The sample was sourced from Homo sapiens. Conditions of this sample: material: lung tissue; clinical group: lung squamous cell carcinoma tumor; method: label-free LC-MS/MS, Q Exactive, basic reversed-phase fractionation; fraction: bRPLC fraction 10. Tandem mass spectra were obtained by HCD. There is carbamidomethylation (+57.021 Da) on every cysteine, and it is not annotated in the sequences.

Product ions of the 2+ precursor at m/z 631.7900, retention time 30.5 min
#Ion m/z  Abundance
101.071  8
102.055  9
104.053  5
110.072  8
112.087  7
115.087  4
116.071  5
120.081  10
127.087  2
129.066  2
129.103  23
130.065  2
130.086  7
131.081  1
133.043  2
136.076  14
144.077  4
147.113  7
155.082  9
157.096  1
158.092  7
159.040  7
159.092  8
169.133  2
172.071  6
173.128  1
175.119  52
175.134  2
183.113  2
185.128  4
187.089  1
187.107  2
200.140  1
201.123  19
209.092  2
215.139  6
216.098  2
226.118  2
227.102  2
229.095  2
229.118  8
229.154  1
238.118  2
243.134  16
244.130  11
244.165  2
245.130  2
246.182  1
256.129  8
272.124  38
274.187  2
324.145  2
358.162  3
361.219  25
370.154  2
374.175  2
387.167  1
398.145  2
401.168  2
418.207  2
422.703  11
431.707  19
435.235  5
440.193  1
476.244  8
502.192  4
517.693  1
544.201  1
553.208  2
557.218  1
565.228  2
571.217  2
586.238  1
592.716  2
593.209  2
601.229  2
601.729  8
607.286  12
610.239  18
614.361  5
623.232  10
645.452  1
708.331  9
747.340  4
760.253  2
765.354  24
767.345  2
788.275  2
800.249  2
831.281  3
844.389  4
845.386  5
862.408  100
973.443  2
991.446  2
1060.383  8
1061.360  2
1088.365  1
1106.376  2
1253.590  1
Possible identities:
- (+43.01)-DLEPGTMDSVR: high, 99%
PTMs: carbamylation on the N-terminus
Calculated monoisotopic mass: 1261.5609 Da
Precursor mass error: +3.6 ppm
Share of listed intensity explained: 60%
Backbone bonds with an ion: 10 of 10
Interpreted peaks:
175.119 y1
274.187 y2
361.219 y3
476.244 y4
607.286 y5
708.331 y6
765.354 y7
862.408 y8
431.707 y8^2+
991.446 y9
159.040 b1
272.124 b2
401.168 b3
158.092 y1-NH3
747.340 y7-H2O
374.175 y7-H2O^2+
844.389 y8-H2O
845.386 y8-NH3
422.703 y8-H2O^2+
973.443 y9-H2O
244.130 a2
127.087 internal PG-CO
155.082 internal PG
187.107 internal SV
209.092 internal EP-H2O
215.139 internal LE-CO
227.102 internal EP
238.118 internal PGT-H2O
243.134 internal LE
256.129 internal PGT
387.167 internal PGTM
102.055 imm(E)
104.053 imm(M)
112.087 imm(R-NH3)